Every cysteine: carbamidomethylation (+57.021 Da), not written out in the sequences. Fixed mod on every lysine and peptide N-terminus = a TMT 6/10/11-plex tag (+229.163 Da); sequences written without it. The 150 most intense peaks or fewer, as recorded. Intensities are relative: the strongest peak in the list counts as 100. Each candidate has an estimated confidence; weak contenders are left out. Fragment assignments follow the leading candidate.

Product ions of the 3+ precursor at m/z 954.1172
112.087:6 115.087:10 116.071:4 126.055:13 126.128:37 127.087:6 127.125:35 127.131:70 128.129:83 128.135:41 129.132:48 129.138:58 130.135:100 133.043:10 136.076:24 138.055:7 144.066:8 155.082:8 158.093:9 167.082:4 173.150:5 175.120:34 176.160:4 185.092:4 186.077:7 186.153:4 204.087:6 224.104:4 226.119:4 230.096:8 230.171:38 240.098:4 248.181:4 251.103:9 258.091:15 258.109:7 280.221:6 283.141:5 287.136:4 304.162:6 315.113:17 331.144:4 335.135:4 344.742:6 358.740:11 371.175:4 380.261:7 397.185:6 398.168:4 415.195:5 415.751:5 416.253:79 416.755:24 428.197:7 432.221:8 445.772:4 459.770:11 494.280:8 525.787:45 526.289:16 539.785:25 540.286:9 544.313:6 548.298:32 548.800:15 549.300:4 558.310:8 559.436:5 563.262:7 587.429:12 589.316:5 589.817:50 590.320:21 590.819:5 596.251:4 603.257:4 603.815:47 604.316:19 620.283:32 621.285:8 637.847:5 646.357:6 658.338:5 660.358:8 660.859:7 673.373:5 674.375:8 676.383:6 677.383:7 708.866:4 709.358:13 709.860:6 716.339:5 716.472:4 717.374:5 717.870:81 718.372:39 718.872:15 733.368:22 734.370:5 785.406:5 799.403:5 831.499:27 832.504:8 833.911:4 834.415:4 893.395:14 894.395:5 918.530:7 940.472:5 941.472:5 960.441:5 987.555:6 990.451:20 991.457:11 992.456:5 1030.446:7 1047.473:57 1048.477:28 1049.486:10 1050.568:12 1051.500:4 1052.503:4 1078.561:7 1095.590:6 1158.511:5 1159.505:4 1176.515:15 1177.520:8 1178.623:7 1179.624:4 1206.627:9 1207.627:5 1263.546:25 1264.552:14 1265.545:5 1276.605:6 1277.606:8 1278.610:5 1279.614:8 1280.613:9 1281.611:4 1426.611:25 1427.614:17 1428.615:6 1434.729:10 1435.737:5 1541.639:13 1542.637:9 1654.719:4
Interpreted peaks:
y1: 175.120
y2: 304.162
y3: 432.221
y4: 563.262
y5: 620.283
y6: 733.368
y7: 893.395
y8: 990.451
y9: 1047.473
y10: 1176.515
y11: 1263.546
y12: 1426.611
y13: 1541.639
y14: 1654.719
b1: 587.429
b2: 716.472
b2(2+): 358.740
b3: 831.499
b3(2+): 416.253
b4: 918.530
b4(2+): 459.770
b5: 1078.561
b5(2+): 539.785
b6: 1206.627
b6(2+): 603.815
b7(2+): 660.358
b8: 1434.729
b8(2+): 717.870
b9(2+): 799.403
y1-NH3: 158.093
y2-NH3: 287.136
y3-NH3: 415.195
y5-NH3: 603.257
y6-NH3: 716.339
y9-NH3: 1030.446
y10-H2O: 1158.511
b8-H2O(2+): 708.866
b8-NH3(2+): 709.358
b10-H2O(2+): 833.911
a1: 559.436
a5: 1050.568
a6: 1178.623
int(GP-CO): 127.087
int(GP): 155.082
int(PC-CO): 230.096
int(QE-H2O): 240.098
int(YS): 251.103
int(PC): 258.091
int(QE): 258.109
int(GPC): 315.113
int(CLG): 331.144
int(PCL): 371.175
int(GPCL): 428.197
R-NH3 immonium: 112.087
C(cam) immonium: 133.043
Y immonium: 136.076
tag ion: 230.171
tag reporter: 126.128
tag reporter: 127.125
tag reporter: 127.131
tag reporter: 128.129
tag reporter: 128.135
tag reporter: 129.132
tag reporter: 129.138
tag reporter: 130.135
b3(2+)+i: 416.755
b5(2+)+i: 540.286
b6(2+)+i: 604.316
y5+i: 621.285
b7(2+)+i: 660.859
b8-NH3(2+)+i: 709.860
b8(2+)+i: 718.372
b8(2+)+2i: 718.872
y6+i: 734.370
b3+i: 832.504
b10-H2O(2+)+i: 834.415
y7+i: 894.395
y8+i: 991.457
y8+2i: 992.456
y9+i: 1048.477
y9+2i: 1049.486
y10-H2O+i: 1159.505
y10+i: 1177.520
a6+i: 1179.624
b6+i: 1207.627
y11+i: 1264.552
y11+2i: 1265.545
y12+i: 1427.614
y12+2i: 1428.615
b8+i: 1435.737
y13+i: 1542.637
Possible identities:
#1 KEDSCQLN[Deamidated]YSEGPCLGMQER - 99%
Calculated mass: 2859.3243 Da; Precursor error: +1.9 ppm; Backbone bonds with an ion: 19 of 19; Source protein: Protein AMBP (Ambp, Q07456); Protein positions: 226-245; Taxon: Mus musculus; Precursor neutral mass: 2859.330 Da; Residues whose order the peaks leave open: none

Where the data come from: In terms of species, the sample is from Mus musculus. Conditions of this sample: strain: C57BL/6J; material: pancreatic islets.